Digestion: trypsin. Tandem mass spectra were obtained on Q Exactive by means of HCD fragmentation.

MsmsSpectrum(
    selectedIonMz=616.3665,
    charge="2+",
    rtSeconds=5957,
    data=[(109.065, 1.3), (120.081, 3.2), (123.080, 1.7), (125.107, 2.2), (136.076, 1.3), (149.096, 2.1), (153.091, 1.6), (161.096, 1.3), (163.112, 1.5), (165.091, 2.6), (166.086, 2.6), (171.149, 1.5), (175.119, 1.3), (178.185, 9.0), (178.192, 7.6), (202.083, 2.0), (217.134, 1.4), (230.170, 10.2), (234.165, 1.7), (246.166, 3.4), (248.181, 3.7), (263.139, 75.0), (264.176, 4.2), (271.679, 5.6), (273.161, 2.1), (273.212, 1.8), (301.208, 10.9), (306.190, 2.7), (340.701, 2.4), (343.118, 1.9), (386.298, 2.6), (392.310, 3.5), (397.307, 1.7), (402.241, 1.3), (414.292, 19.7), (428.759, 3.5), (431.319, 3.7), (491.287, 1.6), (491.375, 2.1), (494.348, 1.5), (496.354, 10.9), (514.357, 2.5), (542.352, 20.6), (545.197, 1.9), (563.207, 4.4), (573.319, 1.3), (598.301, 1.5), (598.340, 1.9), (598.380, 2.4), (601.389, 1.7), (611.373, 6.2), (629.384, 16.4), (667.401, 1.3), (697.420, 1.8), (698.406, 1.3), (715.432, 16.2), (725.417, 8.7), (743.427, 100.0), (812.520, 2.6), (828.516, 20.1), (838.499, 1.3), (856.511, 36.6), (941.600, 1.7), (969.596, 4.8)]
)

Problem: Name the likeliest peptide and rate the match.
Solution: (tmt)-ALQSNIIPF (prob. 99%)

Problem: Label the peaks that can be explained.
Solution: 166.086 y1, 263.139 y2, 301.208 b1, 414.292 b2, 542.352 b3, 629.384 b4, 743.427 b5, 856.511 b6, 969.596 b7, 611.373 b4-H2O, 725.417 b5-H2O, 838.499 b6-H2O, 273.212 a1, 386.298 a2, 514.357 a3, 601.389 a4, 715.432 a5, 828.516 a6, 941.600 a7, 202.083 int SN, 120.081 immonium F, 230.170 whole tag

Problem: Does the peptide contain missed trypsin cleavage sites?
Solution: Zero missed sites.